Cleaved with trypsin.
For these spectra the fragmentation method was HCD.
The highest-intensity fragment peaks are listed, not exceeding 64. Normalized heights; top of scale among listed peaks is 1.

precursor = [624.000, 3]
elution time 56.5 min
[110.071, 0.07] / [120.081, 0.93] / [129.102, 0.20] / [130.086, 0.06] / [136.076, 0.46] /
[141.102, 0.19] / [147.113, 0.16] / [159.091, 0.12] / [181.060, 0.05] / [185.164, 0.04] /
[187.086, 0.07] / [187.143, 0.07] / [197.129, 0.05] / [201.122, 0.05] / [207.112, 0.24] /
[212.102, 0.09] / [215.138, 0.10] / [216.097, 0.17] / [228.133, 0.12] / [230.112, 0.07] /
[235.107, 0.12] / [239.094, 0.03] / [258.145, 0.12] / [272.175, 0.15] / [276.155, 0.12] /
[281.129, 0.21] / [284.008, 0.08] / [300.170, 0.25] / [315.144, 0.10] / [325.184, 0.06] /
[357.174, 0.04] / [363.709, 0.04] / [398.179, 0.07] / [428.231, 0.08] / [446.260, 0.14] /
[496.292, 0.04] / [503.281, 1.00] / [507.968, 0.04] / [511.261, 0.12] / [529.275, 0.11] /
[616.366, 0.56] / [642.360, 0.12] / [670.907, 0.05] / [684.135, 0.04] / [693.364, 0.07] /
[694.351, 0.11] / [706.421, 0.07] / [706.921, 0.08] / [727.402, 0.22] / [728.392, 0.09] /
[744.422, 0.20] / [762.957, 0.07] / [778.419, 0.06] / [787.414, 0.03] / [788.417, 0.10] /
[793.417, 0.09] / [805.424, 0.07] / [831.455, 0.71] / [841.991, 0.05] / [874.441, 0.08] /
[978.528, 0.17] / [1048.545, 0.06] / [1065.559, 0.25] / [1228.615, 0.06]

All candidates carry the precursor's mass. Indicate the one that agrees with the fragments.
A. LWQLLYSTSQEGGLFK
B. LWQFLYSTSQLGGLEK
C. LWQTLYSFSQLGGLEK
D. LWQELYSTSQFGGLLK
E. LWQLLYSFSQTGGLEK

The answer is C.

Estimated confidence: 90%
Annotation: 120.08 F immonium, 129.10 y1-18, 130.09 y1-17, 136.08 Y immonium, 147.11 y1, 159.09 W immonium, 187.14 internal-TL-28, 197.13 internal-TL-18, 207.11 internal-SF-28, 212.10 internal-QT-18, 215.14 internal-TL, 216.10 internal-SQ, 228.13 internal-LGG, 230.11 internal-QT, 235.11 internal-SF, 258.15 y2-18, 272.18 a2, 276.16 y2, 300.17 b2, 315.14 internal-WQ, 357.17 internal-GGLE, 363.71 y7-18^2, 428.23 b3, 446.26 y4, 503.28 y5, 511.26 b4-18, 529.28 b4, 616.37 y6, 642.36 b5, 727.40 y7-17, 744.42 y7, 787.41 b6-18, 805.42 b6, 831.46 y8, 874.44 b7-18, 978.53 y9, 1065.56 y10, 1228.62 y11